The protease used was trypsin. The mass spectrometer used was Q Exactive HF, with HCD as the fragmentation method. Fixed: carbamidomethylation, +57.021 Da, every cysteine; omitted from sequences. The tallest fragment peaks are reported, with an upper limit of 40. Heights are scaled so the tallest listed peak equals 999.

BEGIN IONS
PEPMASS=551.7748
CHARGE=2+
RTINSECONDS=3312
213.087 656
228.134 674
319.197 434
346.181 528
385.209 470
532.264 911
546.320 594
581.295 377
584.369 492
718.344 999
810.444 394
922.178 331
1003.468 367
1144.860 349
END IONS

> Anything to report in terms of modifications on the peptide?
Modified: yes (acetylation on K3).

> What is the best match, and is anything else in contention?
VDK(+42.01)WWGNR (prob. 99%)

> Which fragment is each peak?
mz,ion
718.344,y5
532.264,y4
346.181,y3
385.209,b3
1003.468,y7

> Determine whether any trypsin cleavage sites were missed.
No.

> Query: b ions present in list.
b3.

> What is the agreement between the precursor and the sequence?
Referenced to the computed m/z of 551.7751, the error is -0.5 ppm.